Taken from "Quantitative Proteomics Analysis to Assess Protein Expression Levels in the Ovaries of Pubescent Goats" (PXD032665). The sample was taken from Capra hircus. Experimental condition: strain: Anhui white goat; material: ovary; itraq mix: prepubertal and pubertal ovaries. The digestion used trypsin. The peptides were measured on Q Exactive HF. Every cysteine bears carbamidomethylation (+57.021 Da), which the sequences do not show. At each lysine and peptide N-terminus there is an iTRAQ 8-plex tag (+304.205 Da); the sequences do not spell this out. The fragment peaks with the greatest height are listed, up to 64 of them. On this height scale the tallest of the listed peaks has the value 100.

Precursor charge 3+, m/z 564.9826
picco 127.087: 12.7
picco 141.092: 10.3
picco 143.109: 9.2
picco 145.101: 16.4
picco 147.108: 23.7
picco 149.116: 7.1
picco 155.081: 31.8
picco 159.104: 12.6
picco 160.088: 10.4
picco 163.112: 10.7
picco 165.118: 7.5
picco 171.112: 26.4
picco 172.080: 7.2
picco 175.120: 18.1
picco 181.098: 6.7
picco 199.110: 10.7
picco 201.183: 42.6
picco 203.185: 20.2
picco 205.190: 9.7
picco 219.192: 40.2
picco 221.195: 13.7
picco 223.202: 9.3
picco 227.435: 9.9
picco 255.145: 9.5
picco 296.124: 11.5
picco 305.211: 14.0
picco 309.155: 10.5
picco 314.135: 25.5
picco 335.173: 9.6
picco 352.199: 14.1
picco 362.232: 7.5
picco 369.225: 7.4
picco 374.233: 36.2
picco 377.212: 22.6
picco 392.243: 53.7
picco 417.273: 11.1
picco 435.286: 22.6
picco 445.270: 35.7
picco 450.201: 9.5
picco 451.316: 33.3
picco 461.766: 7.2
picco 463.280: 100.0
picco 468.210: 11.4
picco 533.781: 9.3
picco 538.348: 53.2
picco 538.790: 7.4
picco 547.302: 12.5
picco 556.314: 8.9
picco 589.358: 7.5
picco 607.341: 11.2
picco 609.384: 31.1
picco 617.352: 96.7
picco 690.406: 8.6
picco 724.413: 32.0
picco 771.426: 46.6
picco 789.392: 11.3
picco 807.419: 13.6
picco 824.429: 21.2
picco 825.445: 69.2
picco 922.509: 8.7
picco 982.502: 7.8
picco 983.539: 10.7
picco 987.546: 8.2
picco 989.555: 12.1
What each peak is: y1 +K (451.32); y2 +S (538.35); y3 +A (609.38); y4 +D (724.41); y6 +PT (922.51); y6++ (461.77); y8++ +PG (538.79); b1 +S (392.24); b2 +A (463.28); b4 +PG (617.35); b6 +PG (771.43); b2-H2O (445.27); a2 (435.29); a4 (589.36); int(PG-CO) (127.09); int(PG) (155.08); int(PTD-H2O) (296.12); int(PGPG) (309.16); int(PTD) (314.14); int(PGPTD) (468.21); tag ion (305.21)
ID: SAPGPGPTDASK (confidence 99%)
Chemical formula: C59[13C]14H121N19[15N]2O24; Theoretical neutral mass: 1691.9304 Da; Explained intensity: 50%; Cleavages seen: 8 of 11; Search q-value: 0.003; Protein: Filamin A (FLNA, A0A452E7C9); Precursor neutral mass: 1691.926 Da